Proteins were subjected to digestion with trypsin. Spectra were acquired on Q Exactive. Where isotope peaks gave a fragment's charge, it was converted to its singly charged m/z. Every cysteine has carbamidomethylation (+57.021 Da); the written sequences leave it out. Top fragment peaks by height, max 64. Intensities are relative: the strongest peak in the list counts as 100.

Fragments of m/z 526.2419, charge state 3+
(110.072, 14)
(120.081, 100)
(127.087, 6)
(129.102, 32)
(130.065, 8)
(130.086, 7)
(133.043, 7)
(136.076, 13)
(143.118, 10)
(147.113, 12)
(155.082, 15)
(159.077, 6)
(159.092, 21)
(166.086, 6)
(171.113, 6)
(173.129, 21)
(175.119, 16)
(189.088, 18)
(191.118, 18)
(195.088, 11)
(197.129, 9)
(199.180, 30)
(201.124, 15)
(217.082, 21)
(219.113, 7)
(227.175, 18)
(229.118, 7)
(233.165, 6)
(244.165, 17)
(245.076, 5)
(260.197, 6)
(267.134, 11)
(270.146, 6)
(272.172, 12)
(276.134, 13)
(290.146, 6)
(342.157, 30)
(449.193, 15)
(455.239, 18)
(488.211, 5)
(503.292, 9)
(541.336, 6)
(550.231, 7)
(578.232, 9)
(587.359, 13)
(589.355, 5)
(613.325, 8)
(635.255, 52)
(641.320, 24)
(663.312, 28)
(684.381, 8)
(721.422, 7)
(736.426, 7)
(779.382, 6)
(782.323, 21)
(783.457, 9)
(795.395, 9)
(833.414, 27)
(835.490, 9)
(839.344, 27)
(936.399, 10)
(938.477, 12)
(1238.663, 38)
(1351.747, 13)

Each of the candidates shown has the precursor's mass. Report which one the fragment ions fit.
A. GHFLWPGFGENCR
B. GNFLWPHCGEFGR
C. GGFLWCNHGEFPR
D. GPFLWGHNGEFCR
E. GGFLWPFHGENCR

A: GHFLWPGFGENCR.

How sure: 99%
Annotation: 120.081 imm(F) | 635.255 y5 | 342.157 b3 | 839.344 y7 | 641.320 b5 | 159.092 imm(W) | 782.323 y6 | 455.239 b4 | 175.119 y1 | 449.193 y3 | 110.072 imm(H) | 195.088 b2 | 936.399 y8 | 578.232 y4 | 795.395 b7 | 613.325 a5 | 133.043 imm(C(cam)) | 488.211 int(PGFGE)